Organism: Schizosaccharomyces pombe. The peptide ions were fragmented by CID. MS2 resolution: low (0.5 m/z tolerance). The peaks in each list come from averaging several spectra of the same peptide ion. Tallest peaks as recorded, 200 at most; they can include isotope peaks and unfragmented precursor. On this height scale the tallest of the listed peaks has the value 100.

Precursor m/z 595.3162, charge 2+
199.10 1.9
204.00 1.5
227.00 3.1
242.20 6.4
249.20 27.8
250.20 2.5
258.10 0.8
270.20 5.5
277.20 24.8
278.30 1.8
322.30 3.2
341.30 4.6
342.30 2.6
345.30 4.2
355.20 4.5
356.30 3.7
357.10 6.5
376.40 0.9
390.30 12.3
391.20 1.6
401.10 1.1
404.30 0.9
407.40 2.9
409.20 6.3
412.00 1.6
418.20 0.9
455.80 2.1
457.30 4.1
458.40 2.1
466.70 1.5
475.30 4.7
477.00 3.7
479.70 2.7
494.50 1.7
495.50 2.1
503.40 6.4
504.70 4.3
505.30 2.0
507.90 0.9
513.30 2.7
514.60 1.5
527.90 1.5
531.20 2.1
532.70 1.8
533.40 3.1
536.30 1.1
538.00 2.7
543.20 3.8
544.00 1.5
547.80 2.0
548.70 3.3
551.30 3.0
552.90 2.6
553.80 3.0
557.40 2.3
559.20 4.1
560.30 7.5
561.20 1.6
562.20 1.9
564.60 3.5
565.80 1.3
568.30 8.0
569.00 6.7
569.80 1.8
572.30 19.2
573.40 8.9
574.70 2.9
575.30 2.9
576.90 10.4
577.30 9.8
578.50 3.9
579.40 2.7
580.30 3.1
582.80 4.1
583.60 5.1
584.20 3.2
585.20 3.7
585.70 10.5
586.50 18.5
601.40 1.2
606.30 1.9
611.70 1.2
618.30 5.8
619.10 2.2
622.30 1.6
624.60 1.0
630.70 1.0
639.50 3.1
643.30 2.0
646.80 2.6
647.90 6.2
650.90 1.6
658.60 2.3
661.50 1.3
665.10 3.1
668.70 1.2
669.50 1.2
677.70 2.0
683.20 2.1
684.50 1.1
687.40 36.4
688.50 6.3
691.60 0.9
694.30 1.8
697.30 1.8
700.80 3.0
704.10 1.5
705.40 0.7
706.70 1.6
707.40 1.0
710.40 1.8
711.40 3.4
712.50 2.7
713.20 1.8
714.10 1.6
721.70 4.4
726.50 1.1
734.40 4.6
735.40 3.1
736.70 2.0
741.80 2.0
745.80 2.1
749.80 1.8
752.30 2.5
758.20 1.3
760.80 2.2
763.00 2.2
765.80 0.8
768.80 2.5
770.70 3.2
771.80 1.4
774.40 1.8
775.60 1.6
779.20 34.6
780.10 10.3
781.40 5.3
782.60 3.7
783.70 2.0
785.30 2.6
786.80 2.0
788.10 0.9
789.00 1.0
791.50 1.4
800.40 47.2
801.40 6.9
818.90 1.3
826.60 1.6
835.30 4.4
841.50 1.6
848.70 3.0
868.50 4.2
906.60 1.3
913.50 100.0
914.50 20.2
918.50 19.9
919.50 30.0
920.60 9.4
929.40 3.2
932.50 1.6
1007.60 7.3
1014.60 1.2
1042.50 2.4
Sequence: YIILDYSFR (confidence 0.99)
Chemical formula: C58H84N12O15
Share of listed intensity explained: 43%
Backbone bonds with an ion: 6 of 8
Protein match: Protein cms1 (cms1, O94465)
Protein positions: 229-237
Protein's organism: Schizosaccharomyces pombe
Residues the ladder does not order: Y1-I2, F8-R9
Peak annotations: 249.20 a2, 277.20 b2, 322.30 y2, 390.30 b3, 409.20 y3, 503.40 b4, 572.30 y4, 573.40 y4 iso1, 586.50 parent-H2O^2, 618.30 b5, 687.40 y5, 688.50 y5 iso1, 781.40 b6, 800.40 y6, 801.40 y6 iso1, 868.50 b7, 913.50 y7, 914.50 y7 iso1